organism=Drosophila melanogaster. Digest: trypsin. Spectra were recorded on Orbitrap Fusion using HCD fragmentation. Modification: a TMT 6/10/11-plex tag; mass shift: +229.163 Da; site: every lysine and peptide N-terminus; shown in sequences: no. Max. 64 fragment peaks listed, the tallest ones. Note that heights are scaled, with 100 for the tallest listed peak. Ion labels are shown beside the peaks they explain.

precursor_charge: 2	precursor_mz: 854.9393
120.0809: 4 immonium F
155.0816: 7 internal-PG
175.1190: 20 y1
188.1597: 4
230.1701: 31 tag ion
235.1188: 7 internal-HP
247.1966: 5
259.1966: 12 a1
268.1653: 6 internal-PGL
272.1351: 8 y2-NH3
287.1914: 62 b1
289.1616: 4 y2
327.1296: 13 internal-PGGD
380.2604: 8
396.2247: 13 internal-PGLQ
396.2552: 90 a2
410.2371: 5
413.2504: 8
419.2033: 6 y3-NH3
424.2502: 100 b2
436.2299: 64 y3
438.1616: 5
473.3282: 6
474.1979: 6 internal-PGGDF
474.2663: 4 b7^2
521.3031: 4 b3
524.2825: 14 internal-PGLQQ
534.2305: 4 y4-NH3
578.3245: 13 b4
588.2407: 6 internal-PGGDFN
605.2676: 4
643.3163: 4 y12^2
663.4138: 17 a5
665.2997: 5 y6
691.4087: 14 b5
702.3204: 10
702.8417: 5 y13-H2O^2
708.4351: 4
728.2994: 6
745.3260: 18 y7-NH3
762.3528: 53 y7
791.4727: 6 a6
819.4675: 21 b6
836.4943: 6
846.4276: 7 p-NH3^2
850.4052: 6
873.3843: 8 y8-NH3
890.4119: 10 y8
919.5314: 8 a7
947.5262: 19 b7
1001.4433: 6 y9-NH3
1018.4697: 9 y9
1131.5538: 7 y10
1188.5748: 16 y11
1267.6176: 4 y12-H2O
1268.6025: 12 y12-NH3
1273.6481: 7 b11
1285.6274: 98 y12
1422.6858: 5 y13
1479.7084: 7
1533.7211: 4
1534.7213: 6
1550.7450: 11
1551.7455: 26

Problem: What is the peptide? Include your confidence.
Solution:
1. GHPGLQQPGGDFNR, secure